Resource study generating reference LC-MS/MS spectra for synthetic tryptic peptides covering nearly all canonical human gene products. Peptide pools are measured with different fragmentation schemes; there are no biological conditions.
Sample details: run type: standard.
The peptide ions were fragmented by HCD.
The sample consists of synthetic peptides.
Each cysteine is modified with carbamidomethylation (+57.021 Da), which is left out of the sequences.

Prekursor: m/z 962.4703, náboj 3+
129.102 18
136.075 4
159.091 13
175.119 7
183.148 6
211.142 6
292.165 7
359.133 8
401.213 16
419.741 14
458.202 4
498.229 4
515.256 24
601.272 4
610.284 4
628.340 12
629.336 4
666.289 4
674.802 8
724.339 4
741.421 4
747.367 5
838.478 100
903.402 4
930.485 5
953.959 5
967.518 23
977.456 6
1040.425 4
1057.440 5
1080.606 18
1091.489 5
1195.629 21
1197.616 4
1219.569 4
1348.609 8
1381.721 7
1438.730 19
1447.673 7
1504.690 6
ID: KYPETQTENQEVGWDLEPLINPER
Certainty: confident, 99%
Chemical formula: C127H193N33O44
Calculated monoisotopic mass: 2884.3879 Da
Matched peaks:
838.48 → y7
515.26 → y4
967.52 → y8
1195.63 → y10
1438.73 → y12
1080.61 → y9
401.21 → y3
419.74 → y7++
159.09 → immonium W
628.34 → y5
1348.61 → b11
359.13 → internal GWD
674.80 → b11++
1447.67 → b12
175.12 → y1
292.17 → b2
1381.72 → y11
211.14 → internal PL
1504.69 → b13
183.15 → internal PL-CO
977.46 → b8
747.37 → b6
1091.49 → b9
610.28 → b10++
666.29 → b11-NH3++
741.42 → y6
903.40 → b15++
724.34 → b12++
458.20 → internal VGWD
136.08 → immonium Y
498.23 → y4-NH3
601.27 → b10-H2O++
1219.57 → b10